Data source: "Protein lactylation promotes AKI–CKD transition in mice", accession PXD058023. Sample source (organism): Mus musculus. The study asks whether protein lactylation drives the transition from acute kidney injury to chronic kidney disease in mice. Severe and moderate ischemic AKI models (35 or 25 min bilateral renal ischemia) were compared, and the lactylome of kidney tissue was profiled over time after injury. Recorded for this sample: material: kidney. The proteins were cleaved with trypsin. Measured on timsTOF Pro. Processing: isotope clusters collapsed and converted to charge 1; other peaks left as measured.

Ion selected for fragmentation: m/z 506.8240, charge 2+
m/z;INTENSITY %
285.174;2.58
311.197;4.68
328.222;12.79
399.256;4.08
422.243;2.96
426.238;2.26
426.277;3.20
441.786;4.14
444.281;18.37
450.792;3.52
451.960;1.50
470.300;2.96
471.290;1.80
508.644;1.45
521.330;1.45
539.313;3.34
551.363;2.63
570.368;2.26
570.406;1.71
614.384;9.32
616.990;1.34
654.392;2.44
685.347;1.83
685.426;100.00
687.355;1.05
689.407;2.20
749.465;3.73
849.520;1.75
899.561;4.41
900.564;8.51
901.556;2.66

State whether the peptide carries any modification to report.
Yes, it carries hydroxyisobutyrylation on K2.

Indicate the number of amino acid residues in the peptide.
The peptide has 9 residues.

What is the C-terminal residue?
Lysine, symbol K.

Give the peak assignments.
311.197 b2-17; 328.222 b2; 399.256 b3; 426.277 y4-18; 444.281 y4; 470.300 b4; 551.363 b5-18; 614.384 y6; 685.426 y7; 849.520 b8-17; 899.561 y8

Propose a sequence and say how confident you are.
IK(+86.04)AAVPSIK
Confidence in the match: highly likely, 90%

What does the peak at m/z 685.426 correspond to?
Peak m/z 685.426 -> y7: the last 7 residues (AAVPSIK), charge 1+.

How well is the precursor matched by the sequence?
The error is +0.6 ppm, given a calculated m/z of 506.8237.

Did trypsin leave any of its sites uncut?
None were missed.

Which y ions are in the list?
y4, y6, y7 and y8.